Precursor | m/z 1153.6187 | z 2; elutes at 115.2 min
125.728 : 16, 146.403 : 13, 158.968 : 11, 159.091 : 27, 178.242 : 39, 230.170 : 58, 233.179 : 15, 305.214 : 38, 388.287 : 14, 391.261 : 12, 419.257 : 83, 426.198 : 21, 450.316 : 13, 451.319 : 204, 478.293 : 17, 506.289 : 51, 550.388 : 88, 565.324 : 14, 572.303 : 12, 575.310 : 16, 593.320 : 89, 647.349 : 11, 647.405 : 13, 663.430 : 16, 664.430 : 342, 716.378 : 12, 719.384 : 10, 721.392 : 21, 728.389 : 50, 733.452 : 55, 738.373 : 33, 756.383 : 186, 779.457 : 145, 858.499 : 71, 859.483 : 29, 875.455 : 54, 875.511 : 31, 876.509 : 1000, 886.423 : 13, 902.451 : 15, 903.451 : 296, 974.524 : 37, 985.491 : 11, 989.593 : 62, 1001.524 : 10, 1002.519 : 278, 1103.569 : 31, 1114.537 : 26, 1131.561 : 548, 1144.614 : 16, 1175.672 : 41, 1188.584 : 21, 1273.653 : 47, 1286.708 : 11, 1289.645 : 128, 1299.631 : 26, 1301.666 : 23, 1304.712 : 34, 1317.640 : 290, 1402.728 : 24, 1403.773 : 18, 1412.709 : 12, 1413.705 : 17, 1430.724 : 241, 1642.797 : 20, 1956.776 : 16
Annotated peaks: y1 +K[TMTpro] 451.319 | y2 +V 550.388 | y3 +N 664.430 | y4 +N[Deamidated] 779.457 | y5 +P 876.509 | y6 +I 989.593 | y7 +W 1175.672 | y8 +E 1304.712 | y9 +V 1403.773 | b1 +[TMTpro]-N 419.257 | b2 +S 506.289 | b3 +S 593.320 | b4 +Y 756.383 | b5 +F 903.451 | b6 +V 1002.519 | b7 +E 1131.561 | b8 +W 1317.640 | b9 +I 1430.724 | b11 +PN[Deamidated] 1642.797 | y3-NH3 647.405 | y5-NH3 859.483 | y8-H2O 1286.708 | b3-H2O 575.310 | b4-H2O 738.373 | b5-NH3 886.423 | b6-NH3 985.491 | b7-NH3 1114.537 | b8-H2O 1299.631 | b9-H2O 1412.709 | b9-NH3 1413.705 | a1 391.261 | a2 478.293 | a3 565.324 | a4 728.389 | a5 875.455 | a6 974.524 | a7 1103.569 | a8 1289.645 | a9 1402.728 | prec-H2O^2 1144.614 | internal PN[Deamidated]NV 426.198 | immonium W 159.091 | tag ion 305.214
Peptide call: [TMTpro]-NSSYFVEWIPN[Deamidated]NVK[TMTpro]
ID confidence: 0.99
Formula: C95[13C]14H162N20[15N]4O30
Precursor mass error: -0.5 ppm
Share of listed intensity explained: 90%
Bonds covered: 13 of 13
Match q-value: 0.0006
Residues whose order the peaks leave open: none

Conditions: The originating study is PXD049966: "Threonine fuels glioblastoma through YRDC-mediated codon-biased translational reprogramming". Sample from Homo sapiens. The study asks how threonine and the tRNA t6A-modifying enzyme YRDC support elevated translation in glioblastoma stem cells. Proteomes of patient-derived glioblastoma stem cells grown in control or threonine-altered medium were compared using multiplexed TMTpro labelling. Recorded for this sample: strain: GSC456; material: glioblastoma stem cells; health: glioblastoma; fraction: 04. The protease here was trypsin. MS instrument: Orbitrap Fusion Lumos | fragmentation: HCD.